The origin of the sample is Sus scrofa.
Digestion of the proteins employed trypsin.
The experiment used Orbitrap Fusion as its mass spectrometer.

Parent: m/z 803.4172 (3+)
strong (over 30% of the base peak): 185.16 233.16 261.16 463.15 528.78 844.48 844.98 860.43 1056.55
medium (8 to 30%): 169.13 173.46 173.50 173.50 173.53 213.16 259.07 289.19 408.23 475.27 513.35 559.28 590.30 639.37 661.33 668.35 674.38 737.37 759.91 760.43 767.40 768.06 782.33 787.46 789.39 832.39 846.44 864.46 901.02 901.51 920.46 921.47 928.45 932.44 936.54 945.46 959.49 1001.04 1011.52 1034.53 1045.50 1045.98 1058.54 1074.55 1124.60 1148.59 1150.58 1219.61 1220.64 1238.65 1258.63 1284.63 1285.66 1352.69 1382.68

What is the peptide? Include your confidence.
FLFVDKNFINNPVAQADWAAK
Match confidence: 99%

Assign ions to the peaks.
{"y8": 860.43, "y10": 1056.55, "a2": 233.16, "b2": 261.16, "y10^2": 528.78, "y7": 789.39, "y9": 959.49, "b8": 1011.52, "y6": 661.33, "y19^2": 1074.55, "y12": 1284.63, "y4": 475.27, "b7": 864.46, "b9": 1124.60, "b11": 1352.69, "b10-H2O": 1220.64, "b10": 1238.65, "b3": 408.23, "y5": 590.30, "y3": 289.19, "b7-H2O": 846.44, "b11-NH3^2": 668.35}

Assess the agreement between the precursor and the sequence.
Error -1.1 ppm vs. calculated m/z 803.4181.

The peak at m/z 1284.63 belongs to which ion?
m/z 1284.63 represents y12, namely the last 12 residues (NNPVAQADWAAK), charge 1+.

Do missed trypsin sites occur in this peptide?
The enzyme failed to cut after K6, giving a count of 1.